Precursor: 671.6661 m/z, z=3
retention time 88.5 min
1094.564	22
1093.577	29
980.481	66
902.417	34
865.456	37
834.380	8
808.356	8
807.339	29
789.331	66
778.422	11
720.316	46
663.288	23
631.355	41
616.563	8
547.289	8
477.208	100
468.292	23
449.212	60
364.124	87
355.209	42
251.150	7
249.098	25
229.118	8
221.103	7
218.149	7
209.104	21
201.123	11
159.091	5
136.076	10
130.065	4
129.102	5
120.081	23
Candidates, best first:
#1 (pyro)-QHDIWGSILDSFYLHAK [near certain, 99%]
Modifications: cyclisation to pyroglutamate on the N-terminus
Molecular formula: C95H133N23O26
Error: -1.4 ppm
Share of listed intensity explained: 91%
Backbone bonds with an ion: 14 of 16
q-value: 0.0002
Source protein: Trehalase (Rv2402, P71741)
Protein positions: 418-434
Measured neutral mass: 2011.976 Da
Marked peaks: 218.149 y2 | 355.209 y3 | 468.292 y4 | 631.355 y5 | 778.422 y6 | 865.456 y7 | 980.481 y8 | 547.289 y9^2 | 249.098 b2 | 364.124 b3 | 477.208 b4 | 663.288 b5 | 720.316 b6 | 807.339 b7 | 129.102 y1-H2O | 201.123 y2-NH3 | 789.331 b7-H2O | 902.417 b8-H2O | 221.103 a2 | 449.212 a4 | 209.104 int HA | 229.118 int DI | 251.150 int LH | 120.081 F immonium | 136.076 Y immonium | 159.091 W immonium

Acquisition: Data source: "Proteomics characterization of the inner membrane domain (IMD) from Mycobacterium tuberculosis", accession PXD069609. The sample material stems from Mycobacterium tuberculosis TBR27. Sample conditions: material: inner membrane domain fraction; medium: Middlebrook 7H9 with OADC. The proteins were cleaved with trypsin. The instrument used was Q Exactive.